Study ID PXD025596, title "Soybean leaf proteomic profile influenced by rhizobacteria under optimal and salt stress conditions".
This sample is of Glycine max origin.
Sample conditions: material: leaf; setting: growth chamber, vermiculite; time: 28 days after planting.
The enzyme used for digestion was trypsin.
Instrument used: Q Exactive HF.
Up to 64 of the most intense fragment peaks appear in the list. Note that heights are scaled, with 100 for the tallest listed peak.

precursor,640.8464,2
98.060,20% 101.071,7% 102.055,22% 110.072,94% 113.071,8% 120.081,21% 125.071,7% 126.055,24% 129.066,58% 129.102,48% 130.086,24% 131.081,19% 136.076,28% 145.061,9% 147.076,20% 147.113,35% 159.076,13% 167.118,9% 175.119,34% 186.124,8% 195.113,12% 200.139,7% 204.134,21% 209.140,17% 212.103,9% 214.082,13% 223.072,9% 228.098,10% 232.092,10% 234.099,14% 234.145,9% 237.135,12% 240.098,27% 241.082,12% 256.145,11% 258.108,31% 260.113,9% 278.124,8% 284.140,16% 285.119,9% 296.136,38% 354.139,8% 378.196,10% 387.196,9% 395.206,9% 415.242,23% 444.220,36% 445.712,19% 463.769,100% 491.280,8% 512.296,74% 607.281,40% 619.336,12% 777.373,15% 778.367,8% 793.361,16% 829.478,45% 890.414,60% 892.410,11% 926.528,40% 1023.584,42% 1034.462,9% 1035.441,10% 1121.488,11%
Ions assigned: 147.113 (y1); 204.134 (y2); 619.336 (y6); 829.478 (y8); 415.242 (y8^2); 926.528 (y9); 463.769 (y9^2); 1023.584 (y10); 512.296 (y10^2); 258.108 (b2); 129.102 (y1-H2O); 130.086 (y1-NH3); 186.124 (y2-H2O); 240.098 (b2-H2O); 241.082 (b2-NH3); 102.055 (a1); 101.071 (Q immonium)
Possible sequences: {"EQPPPLSQSIGK": 0.99}
PTMs: none
Molecular formula: C56H93N15O19
Monoisotopic mass: 1279.6772 Da
Precursor mass error: +0.8 ppm
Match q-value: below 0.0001